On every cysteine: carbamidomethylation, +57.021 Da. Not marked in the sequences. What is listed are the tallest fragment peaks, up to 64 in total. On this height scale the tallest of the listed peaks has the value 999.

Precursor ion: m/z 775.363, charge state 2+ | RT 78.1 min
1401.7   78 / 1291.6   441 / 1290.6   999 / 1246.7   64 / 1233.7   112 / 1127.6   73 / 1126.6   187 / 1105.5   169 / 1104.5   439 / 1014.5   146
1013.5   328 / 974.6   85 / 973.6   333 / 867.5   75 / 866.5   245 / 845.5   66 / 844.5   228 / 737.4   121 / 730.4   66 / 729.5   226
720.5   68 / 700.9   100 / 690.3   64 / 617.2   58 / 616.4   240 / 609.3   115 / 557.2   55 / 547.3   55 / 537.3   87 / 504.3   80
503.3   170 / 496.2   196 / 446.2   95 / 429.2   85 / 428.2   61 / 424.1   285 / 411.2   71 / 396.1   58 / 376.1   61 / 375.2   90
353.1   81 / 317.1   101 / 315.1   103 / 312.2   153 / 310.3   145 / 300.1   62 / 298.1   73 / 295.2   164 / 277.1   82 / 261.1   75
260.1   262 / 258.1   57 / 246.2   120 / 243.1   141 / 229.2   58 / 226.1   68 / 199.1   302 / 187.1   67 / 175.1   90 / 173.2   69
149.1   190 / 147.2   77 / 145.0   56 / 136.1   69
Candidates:
- MQGEMEDILQEAR (probable)
Elemental formula: C62H104N18O24S2; Theoretical neutral mass: 1548.6912 Da; Bond coverage: 11 of 12; Protein's organism: Homo sapiens; Observed mass: 1548.711 Da; Specificity: one end was not made by the enzyme
Assignments: 175.1 [y1], 246.2 [y2], 375.2 [y3], 503.3 [y4], 616.4 [y5], 729.5 [y6], 844.5 [y7], 973.6 [y8], 1104.5 [y9], 1233.7 [y10], 1290.6 [y11], 260.1 [b2], 317.1 [b3], 446.2 [b4], 229.2 [y2-NH3], 1401.7 [y12-NH3], 700.9 [y12-H2O^2], 243.1 [b2-NH3], 300.1 [b3-NH3], 428.2 [b4-H2O], 429.2 [b4-NH3], 617.2 [y5 13C], 730.4 [y6 13C], 845.5 [y7 13C], 974.6 [y8 13C], 1105.5 [y9 13C], 1291.6 [y11 13C]

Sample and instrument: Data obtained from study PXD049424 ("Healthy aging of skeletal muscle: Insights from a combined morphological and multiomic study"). The biological material was derived from Homo sapiens. Experimental condition: material: skeletal muscle biopsy; clinical group: healthy (no neuromuscular disorder); extract: whole tissue protein lysate, tryptic digest. Proteins were proteolysed with trypsin. MS instrument: Orbitrap Fusion Lumos | fragmentation: HCD. Expect fragment mass errors of up to 0.5 m/z.